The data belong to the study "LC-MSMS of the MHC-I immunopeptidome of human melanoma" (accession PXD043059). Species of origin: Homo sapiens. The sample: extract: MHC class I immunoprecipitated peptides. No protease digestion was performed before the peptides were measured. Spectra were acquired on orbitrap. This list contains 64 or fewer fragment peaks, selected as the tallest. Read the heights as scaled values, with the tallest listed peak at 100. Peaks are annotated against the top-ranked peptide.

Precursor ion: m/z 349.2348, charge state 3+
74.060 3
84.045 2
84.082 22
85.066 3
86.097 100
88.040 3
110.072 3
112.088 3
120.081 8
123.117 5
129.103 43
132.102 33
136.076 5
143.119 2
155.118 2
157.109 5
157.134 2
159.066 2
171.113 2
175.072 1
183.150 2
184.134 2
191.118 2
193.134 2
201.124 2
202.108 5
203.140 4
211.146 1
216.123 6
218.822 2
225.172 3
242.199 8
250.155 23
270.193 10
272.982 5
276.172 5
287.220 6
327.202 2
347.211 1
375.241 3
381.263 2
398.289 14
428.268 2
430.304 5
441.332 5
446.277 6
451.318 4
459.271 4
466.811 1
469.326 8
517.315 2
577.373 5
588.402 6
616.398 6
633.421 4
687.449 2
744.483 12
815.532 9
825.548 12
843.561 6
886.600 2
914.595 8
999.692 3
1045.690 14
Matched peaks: 132.102 = y(1), 203.140 = y(2), 430.304 = y(4), 577.373 = y(5), 270.193 = b(2), 398.289 = b(3), 469.326 = b(4), 616.398 = b(5), 744.483 = b(6), 843.561 = b(7), 914.595 = b(8), 381.263 = b(3)-NH3, 451.318 = b(4)-H2O, 825.548 = b(7)-H2O, 242.199 = a(2), 441.332 = a(4), 588.402 = a(5), 886.600 = a(8), 1045.690 = prec, 143.119 = internal VA-CO, 171.113 = internal VA, 276.172 = internal FK, 347.211 = internal KAF, 375.241 = internal FKV, 446.277 = internal AFKV, 84.082 = immonium K-NH3, 86.097 = immonium L/I, 112.088 = immonium R-NH3, 120.081 = immonium F
Possible sequences:
1) RLKAFKVAL (prob. 99%)
Chemical formula: C50H88N14O10
Intensity explained: 65%
Bonds covered: 7 of 8
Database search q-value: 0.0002
Protein: DNA replication licensing factor MCM3 (MCM3, P25205)
Residues: 743-751
Organism: Homo sapiens
Stretches of unproven order: R1-L2